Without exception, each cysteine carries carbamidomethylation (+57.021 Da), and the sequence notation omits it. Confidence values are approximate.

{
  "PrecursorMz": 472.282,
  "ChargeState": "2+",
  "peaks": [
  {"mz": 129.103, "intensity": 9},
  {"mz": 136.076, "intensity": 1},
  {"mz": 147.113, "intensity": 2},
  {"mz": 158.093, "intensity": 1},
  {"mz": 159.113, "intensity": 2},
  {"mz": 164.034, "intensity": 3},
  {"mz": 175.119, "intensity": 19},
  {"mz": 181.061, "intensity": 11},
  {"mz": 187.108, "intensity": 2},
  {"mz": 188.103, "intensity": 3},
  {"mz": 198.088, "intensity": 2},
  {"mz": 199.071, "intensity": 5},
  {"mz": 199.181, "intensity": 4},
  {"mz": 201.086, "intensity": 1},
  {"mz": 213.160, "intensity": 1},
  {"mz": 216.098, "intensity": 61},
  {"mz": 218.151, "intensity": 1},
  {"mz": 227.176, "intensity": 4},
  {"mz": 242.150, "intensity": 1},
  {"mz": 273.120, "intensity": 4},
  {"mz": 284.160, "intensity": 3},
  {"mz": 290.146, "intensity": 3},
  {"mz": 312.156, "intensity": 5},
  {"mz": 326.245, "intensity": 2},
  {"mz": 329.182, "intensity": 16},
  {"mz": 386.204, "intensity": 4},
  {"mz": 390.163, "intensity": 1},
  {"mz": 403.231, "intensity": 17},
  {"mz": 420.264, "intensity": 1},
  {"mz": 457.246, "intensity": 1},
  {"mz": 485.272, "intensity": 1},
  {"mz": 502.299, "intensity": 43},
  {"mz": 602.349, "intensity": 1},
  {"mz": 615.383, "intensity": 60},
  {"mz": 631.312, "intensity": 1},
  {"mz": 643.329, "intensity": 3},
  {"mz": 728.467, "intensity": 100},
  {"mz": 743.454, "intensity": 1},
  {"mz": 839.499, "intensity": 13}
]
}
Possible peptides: {"SQLLVIDR": "low", "SQLLVLDR": "low"}
These differ only by I and L, which have the same mass.
Ions assigned, assuming the first: 158.09 y1-17, 175.12 y1, 188.10 a2, 198.09 b2-18, 199.07 b2-17, 199.18 int(LL-28), 213.16 int(LV), 216.10 b2, 227.18 int(LL), 242.15 int(QL), 273.12 y2-17, 290.15 y2, 312.16 b3-17, 326.25 int(LLV), 329.18 b3, 386.20 y3-17, 403.23 y3, 485.27 y4-17, 502.30 y4, 615.38 y5, 728.47 y6, 839.50 y7-17

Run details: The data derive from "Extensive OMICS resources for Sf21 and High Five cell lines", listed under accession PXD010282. The study covers Spodoptera frugiperda and Trichoplusia ni. Sample details: strain: High Five; material: cells; extract: tryptic peptides, high pH reversed-phase prefractionated; method: MaxQuant Andromeda peak list, HCD FTMS. The sample was digested using trypsin. Where isotope peaks gave a fragment's charge, it was converted to its singly charged m/z.